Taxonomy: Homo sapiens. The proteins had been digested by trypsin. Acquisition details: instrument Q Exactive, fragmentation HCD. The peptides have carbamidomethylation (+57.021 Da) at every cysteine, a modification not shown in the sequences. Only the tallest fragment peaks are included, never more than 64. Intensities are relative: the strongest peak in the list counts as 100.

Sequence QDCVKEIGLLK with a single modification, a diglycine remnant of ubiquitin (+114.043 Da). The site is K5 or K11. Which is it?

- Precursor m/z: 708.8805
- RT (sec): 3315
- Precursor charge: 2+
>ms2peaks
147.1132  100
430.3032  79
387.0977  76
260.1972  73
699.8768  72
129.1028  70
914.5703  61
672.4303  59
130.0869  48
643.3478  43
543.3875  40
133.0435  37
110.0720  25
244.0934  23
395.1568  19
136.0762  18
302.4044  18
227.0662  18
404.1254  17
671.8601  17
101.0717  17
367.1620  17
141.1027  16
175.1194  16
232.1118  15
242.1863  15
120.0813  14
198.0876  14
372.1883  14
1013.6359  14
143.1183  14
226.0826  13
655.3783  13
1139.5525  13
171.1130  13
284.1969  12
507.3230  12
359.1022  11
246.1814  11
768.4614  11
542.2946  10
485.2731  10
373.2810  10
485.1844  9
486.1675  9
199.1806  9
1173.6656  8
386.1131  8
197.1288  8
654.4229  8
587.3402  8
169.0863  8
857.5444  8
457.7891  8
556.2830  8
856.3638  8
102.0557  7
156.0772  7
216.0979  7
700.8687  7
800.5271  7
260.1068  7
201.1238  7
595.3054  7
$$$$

The ions y1 at 147.1132, y2 at 260.1972 and y4 at 430.3032 fit K5 and not K11. The answer is K5, corresponding to QDCVK[+114.0429]EIGLLK.

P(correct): 0.99
Peaks accounted for: 101.07 a1, 102.06 imm. E, 129.10 y1-H2O, 130.09 y1-NH3, 133.04 imm. C(cam), 143.12 IG-CO internal, 147.11 y1, 171.11 IG internal, 216.10 a2, 226.08 b2-H2O, 227.07 b2-NH3, 232.11 CV-CO internal, 242.19 y2-H2O, 244.09 b2, 260.11 CV internal, 260.20 y2, 284.20 IGL internal, 372.19 K[+114.0429]E internal, 373.28 y3, 386.11 b3-H2O, 387.10 b3-NH3, 404.13 b3, 430.30 y4, 457.79 y7++, 485.18 b4-H2O, 485.27 K[+114.0429]EI internal, 486.17 b4-NH3, 507.32 y8++, 542.29 K[+114.0429]EIG internal, 543.39 y5, 587.34 y9++, 654.42 y6-H2O, 672.43 y6, 699.88 prec-H2O++, 856.36 b6-H2O, 914.57 y7, 1013.64 y8, 1139.55 b9-H2O, 1173.67 y9